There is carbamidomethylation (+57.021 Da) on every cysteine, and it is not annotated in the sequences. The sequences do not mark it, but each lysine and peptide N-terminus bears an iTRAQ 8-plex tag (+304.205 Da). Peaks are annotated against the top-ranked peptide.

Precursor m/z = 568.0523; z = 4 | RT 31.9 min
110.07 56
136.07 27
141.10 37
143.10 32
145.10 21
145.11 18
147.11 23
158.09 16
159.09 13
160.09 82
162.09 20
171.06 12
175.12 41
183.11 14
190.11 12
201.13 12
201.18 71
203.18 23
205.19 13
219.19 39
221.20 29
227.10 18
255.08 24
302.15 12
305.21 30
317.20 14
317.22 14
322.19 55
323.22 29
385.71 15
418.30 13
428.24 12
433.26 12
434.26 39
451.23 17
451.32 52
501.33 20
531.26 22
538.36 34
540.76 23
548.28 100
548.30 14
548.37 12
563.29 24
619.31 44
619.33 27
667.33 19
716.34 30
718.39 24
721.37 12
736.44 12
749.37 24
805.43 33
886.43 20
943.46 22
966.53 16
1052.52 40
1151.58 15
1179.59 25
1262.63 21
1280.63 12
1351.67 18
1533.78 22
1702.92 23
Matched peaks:
175.12,y1 +R
322.19,y2 +F
451.23,y3 +E
548.28,y4 +P
619.31,y5 +A
718.39,y6 +V
805.43,y7 +S
434.26,b1 +E
563.29,b2 +E
749.37,b3 +W
886.43,b4 +H
943.46,b5 +G
540.76,b6 2+ +H
1179.59,b7 +V
1280.63,b8 +T
1351.67,b9 +A
158.09,y1-NH3
531.26,y4-NH3
1262.63,b8-H2O
667.33,b9-H2O 2+
1533.78,b11-H2O
721.37,a3
1151.58,a7
110.07,H immonium
159.09,W immonium
305.21,tag ion
ID: EEWHGHVTALSVAPEFR
Confidence in the match: probable
Lower-ranked matches: none
Mods: only the fixed ones
Theoretical neutral mass: 2268.1594 Da
Precursor mass error: +9.1 ppm
Order taken from the database: none

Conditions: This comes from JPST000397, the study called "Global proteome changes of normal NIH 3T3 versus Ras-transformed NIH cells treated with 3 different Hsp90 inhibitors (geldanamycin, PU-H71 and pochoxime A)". The sample originates from Mus musculus. Recorded for this sample: material: cultured fibroblast cells; time: 24 h treatment; medium: DMEM with 10% fetal bovine serum; mixed in run: normal NIH-3T3 and Ras-transformed NIH-3T3 cells treated with vehicle (DMSO), geldanamycin, PU-H71 or pochoxime A. Proteolytic enzyme: trypsin. The data come from TripleTOF 5600.